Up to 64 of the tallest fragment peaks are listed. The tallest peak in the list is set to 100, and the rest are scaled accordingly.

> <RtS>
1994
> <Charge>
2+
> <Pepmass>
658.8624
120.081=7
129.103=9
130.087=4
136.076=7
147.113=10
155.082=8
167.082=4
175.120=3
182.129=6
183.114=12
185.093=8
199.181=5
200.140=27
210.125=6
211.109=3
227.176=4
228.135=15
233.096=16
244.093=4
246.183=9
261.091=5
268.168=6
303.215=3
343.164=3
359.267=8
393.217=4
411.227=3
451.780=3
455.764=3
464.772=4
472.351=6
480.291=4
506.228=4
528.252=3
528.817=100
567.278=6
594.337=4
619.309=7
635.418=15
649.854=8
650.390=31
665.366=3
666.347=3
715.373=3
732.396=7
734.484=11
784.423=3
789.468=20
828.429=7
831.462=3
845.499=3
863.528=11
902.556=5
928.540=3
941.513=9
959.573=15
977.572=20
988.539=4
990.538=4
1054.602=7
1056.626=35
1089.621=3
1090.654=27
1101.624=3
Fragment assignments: 129.103 (y1-H2O), 130.087 (y1-NH3), 147.113 (y1), 233.096 (a2), 261.091 (b2), 268.168 (PGL internal), 303.215 (y2), 451.780 (y7^2+), 480.291 (y8^2+), 528.252 (b5), 528.817 (y9^2+), 594.337 (y10^2+), 649.854 (precursor-H2O^2+), 789.468 (y6), 902.556 (y7), 959.573 (y8), 1056.626 (y9)
Call: EMPGLMELIRK, probability 99%
Monoisotopic mass: 1315.6992 Da
Precursor mass error: +8.4 ppm
Matched intensity: 41%
Cleavages seen: 7 of 10
Protein match: Adenosylhomocysteinase (ahcY, Q72EH1)
Location: 37-47
Taxon: Nitratidesulfovibrio vulgaris
Precursor neutral mass: 1315.710 Da
Stretches of unproven order: M6-I9
Likely co-fragmented peptide: QVLNEVYIIVK (2+, m/z 659.40): 228.135 (b2), 246.183 (y2), 359.267 (y3), 472.351 (y4), 635.418 (y5), 734.484 (y6), 863.528 (y7), 977.572 (y8), 1090.654 (y9)

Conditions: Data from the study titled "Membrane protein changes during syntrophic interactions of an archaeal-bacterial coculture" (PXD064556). The study covers Nitratidesulfovibrio vulgaris str. Hildenborough and Methanococcus maripaludis S2. The study examines how membrane proteins change when the methanogenic archaeon Methanococcus maripaludis grows in syntrophic coculture with the bacterium Desulfovibrio vulgaris. Monocultures of each partner and cocultures were grown anaerobically in CCMA medium to stationary phase, in 5 biological replicates each, and analysed by label-free proteomics. Sample conditions: material: whole cells; medium: CCMA medium, anaerobic, 37 °C; time: stationary phase. Digestion protease: trypsin. Run on Orbitrap Exploris 480, fragmented with HCD.